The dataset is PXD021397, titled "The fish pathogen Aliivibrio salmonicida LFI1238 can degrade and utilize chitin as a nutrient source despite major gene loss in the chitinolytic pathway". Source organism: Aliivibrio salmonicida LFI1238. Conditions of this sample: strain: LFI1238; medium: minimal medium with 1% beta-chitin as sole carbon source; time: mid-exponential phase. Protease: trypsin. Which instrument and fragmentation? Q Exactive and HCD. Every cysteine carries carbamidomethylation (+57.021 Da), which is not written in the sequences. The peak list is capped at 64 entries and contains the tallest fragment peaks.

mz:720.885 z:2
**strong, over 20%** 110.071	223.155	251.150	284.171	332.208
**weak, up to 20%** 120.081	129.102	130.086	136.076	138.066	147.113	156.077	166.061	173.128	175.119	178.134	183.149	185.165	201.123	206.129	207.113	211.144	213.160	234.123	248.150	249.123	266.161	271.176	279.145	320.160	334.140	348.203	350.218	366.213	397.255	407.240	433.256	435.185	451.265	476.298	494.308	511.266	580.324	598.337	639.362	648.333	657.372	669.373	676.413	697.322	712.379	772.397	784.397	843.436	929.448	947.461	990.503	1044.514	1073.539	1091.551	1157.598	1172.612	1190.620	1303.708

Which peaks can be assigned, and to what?
110.071 imm H
251.150 b2
223.155 a2
332.208 b3-18
284.171 y2
494.308 y4
266.161 y2-18
1190.620 y10
657.372 y5
350.218 b3
129.102 y1-18
1091.551 y9
136.076 imm Y
784.397 b7
120.081 imm F
147.113 y1
947.461 b8
320.160 internal TFA
348.203 internal PIH
433.256 b4-18
843.436 y7
990.503 y8
1157.598 b10
185.165 internal LV-28
130.086 y1-17
476.298 y4-18
1044.514 b9
511.266 internal YPIH
1303.708 y11
451.265 b4
397.255 y3
772.397 y6
183.149 internal PI-28
1172.612 y10-18
435.185 internal TFAD
580.324 b5-18
669.373 b6
201.123 internal VT
598.337 b5
249.123 internal TF
213.160 internal LV
211.144 internal PI
1073.539 y9-18
173.128 internal VT-28
929.448 b8-18
334.140 internal FAD

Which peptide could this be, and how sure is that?
HLVTFADYPIHK
How sure: confident, 99%